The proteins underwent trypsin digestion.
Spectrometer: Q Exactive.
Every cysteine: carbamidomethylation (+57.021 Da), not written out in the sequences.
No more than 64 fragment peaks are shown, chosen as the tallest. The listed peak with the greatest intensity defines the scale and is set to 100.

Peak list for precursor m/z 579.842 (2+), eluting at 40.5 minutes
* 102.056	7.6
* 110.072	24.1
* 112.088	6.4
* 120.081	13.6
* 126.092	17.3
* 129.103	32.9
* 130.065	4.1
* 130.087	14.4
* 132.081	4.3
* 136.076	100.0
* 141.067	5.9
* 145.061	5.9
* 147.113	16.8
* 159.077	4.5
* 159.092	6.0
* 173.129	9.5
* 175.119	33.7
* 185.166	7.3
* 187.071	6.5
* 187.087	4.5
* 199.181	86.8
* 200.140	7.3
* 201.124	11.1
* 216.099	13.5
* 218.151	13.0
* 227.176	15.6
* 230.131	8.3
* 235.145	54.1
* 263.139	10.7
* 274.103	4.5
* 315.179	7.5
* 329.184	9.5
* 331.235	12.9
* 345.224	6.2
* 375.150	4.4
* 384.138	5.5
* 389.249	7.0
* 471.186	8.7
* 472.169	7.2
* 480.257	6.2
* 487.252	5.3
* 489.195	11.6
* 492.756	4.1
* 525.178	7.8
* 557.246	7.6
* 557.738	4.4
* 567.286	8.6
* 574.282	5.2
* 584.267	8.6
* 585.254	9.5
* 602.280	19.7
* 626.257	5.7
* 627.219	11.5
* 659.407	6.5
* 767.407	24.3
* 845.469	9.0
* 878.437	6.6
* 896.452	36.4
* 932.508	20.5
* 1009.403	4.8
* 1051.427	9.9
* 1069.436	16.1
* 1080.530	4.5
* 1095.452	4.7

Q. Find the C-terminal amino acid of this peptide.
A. Lysine, written K.

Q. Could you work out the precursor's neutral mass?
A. Neutral mass = 2 × (m/z − 1.00728) = 1157.669 Da.

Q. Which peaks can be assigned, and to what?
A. imm. E (102.06), y1-H2O+ (129.10), y1-NH3+ (130.09), y1+ (147.11), a2+ (199.18), y2-H2O+ (200.14), y2-NH3+ (201.12), y2+ (218.15), b2+ (227.18), internal-SGE (274.10), internal-TNI (329.18), y3+ (331.24), internal-SGET (375.15), y6+ (659.41), y8+ (845.47), y9+ (932.51)

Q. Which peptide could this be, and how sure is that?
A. LLSGETNIIAK
ID confidence: confident
Probable co-eluting peptide: YVESLSAYAR [z=2] - y1+ (175.12), b2+ (263.14), y4+ (480.26), y5+ (567.29), y7+ (767.41), y8+ (896.45)